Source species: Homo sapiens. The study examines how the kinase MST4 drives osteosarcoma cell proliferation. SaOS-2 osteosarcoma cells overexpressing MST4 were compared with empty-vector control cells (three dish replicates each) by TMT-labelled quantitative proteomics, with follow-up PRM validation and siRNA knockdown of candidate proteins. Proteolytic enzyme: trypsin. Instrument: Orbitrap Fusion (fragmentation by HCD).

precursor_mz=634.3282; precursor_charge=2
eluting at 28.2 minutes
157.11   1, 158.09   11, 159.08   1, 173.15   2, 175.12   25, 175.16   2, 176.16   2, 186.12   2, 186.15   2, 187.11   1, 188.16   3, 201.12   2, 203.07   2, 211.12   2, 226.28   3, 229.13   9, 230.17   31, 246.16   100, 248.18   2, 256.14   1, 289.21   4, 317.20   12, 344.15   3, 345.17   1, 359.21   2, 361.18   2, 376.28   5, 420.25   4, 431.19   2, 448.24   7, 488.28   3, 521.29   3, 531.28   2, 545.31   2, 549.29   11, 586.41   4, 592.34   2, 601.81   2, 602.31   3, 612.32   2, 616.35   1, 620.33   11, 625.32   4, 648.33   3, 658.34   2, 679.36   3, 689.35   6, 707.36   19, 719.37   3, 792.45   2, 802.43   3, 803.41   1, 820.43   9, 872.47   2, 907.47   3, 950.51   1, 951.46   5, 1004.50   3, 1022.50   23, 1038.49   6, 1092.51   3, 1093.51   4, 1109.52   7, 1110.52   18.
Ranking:
  (tmt)-SMTASLSDAR	very high, 99%
Modifications: a TMT 6/10/11-plex tag on the N-terminus; Elemental formula: C48[13C]4H91N14[15N]O19S; Precursor mass error: -1.8 ppm; Bonds covered: 8 of 9
Ion assignments:
175.12 → y1
246.16 → y2
361.18 → y3
648.33 → y6
719.37 → y7
951.46 → y9
317.20 → b1
448.24 → b2
549.29 → b3
620.33 → b4
707.36 → b5
907.47 → b7
1022.50 → b8
157.11 → y1-H2O
158.09 → y1-NH3
229.13 → y2-NH3
344.15 → y3-NH3
431.19 → y4-NH3
531.28 → b3-H2O
602.31 → b4-H2O
689.35 → b5-H2O
802.43 → b6-H2O
1004.50 → b8-H2O
289.21 → a1
420.25 → a2
521.29 → a3
679.36 → a5
625.32 → precursor-H2O++
159.08 → internal-AS
201.12 → internal-SL
203.07 → internal-SD
230.17 → cleaved tag